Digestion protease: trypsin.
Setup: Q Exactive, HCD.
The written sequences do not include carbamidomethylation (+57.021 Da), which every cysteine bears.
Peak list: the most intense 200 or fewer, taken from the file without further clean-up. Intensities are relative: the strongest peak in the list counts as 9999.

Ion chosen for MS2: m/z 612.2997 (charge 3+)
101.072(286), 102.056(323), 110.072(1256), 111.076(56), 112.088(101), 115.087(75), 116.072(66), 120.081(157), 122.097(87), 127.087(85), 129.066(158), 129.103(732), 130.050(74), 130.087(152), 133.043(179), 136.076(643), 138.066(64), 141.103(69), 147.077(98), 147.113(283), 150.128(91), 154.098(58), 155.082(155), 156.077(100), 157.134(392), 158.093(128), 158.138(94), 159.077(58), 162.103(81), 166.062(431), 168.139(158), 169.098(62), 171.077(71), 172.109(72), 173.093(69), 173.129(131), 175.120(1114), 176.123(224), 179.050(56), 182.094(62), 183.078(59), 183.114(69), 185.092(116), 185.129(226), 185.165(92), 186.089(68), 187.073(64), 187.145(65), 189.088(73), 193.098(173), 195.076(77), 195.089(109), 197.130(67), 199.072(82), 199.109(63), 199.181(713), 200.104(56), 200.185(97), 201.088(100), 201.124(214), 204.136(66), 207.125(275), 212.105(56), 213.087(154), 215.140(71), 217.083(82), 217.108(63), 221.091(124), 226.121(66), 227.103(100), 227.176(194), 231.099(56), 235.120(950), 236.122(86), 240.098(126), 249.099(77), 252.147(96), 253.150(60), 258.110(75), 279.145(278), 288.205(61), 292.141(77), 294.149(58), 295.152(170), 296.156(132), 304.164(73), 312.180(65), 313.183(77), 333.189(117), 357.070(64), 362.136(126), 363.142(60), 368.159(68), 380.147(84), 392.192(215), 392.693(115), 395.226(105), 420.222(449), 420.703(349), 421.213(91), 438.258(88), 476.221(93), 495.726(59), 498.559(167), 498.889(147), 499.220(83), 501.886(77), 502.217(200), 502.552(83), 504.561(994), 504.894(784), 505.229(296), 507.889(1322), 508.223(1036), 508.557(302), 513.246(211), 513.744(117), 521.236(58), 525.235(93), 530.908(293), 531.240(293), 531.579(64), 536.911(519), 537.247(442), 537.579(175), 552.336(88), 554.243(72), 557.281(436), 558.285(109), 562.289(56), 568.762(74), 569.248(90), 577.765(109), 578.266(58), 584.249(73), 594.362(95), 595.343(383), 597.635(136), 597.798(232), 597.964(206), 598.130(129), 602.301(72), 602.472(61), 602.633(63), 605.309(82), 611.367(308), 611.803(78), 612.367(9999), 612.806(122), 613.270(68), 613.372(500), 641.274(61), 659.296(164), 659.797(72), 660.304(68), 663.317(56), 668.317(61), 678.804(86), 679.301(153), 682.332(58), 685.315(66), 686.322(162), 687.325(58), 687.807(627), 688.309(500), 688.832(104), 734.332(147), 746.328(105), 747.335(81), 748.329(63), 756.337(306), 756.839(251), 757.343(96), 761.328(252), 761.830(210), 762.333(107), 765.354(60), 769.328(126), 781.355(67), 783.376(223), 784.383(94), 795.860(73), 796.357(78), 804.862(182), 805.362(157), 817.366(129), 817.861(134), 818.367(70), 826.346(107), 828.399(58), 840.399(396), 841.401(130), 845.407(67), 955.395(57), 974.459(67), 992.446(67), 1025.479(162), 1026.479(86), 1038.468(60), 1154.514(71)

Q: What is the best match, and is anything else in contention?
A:
- LLPHGYEGQGPEHSSAR	0.99

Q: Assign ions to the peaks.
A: immonium Q at 101.07 | immonium E at 102.06 | immonium H at 110.07 | immonium H M+1 at 111.08 | immonium R-NH3 at 112.09 | immonium Y at 136.08 | y1-NH3 at 158.09 | y1 at 175.12 | y1 M+1 at 176.12 | a2 at 199.18 | a2 M+1 at 200.19 | b2 at 227.18 | y5^2 at 279.15 | int PHG at 292.14 | y3 at 333.19 | y7^2 at 392.19 | y7^2 M+1 at 392.69 | y4 at 420.22 | y8^2 at 420.70 | y9-NH3^2 at 476.22 | y14^3 at 504.56 | y14^3 M+1 at 504.89 | y14^3 M+2 at 505.23 | y10^2 at 513.25 | y10^2 M+1 at 513.74 | y15^3 at 536.91 | y15^3 M+1 at 537.25 | y15^3 M+2 at 537.58 | y5 at 557.28 | y5 M+1 at 558.29 | y11-H2O^2 at 568.76 | y11-NH3^2 at 569.25 | y11^2 at 577.77 | y11^2 M+1 at 578.27 | int PHGYE at 584.25 | int PHGYEG at 641.27 | y12^2 at 659.30 | y12^2 M+1 at 659.80 | y12^2 M+2 at 660.30 | y6-H2O at 668.32 | y13-H2O^2 at 678.80 | y13-NH3^2 at 679.30 | y6 at 686.32 | y6 M+1 at 687.33 | y13^2 at 687.81 | y13^2 M+1 at 688.31 | y14^2 at 756.34 | y14^2 M+1 at 756.84 | y14^2 M+2 at 757.34 | y7 at 783.38 | y7 M+1 at 784.38 | y15-H2O^2 at 795.86 | y15-NH3^2 at 796.36 | y15^2 at 804.86 | y15^2 M+1 at 805.36 | y8 at 840.40 | y8 M+1 at 841.40 | y10 at 1025.48 | y10 M+1 at 1026.48 | y11 at 1154.51